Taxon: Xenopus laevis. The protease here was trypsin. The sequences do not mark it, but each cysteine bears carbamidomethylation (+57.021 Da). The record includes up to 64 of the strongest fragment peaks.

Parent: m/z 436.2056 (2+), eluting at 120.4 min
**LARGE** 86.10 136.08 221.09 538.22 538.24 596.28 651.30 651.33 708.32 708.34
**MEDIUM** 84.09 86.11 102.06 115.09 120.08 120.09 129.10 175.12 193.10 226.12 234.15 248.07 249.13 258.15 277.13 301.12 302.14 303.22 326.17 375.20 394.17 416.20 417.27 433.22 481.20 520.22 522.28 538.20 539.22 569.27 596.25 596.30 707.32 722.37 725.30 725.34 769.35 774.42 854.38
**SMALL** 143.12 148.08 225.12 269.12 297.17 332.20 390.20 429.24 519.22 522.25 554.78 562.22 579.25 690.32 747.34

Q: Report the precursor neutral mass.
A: Using (m/z − 1.00728) × 2, the mass is 870.397 Da.

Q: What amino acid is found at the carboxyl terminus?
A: K, that is, lysine.

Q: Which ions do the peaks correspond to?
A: y2 = 234.15, y3 = 394.17, y4 = 481.20, y5 = 538.22, y6 = 651.30, y7 = 708.34, b2 = 221.09, b7 = 725.30, y1-H2O = 129.10, y5-H2O = 520.22, y7-H2O = 690.32, a2 = 193.10, internal IGS = 258.15, Imm-L/I = 86.10, Imm-Y = 136.08, y5 13C = 539.22

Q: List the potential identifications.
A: YGIGSCSK (0.99)

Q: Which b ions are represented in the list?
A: b2 and b7.

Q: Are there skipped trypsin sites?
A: Count: 0.

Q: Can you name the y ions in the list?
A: y2, y3, y4, y5, y6 and y7.

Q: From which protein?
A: Cortical granule lectin (cgl.2.S, Q91719), residues 194 to 201 (not unique: other genes encoding it, 1).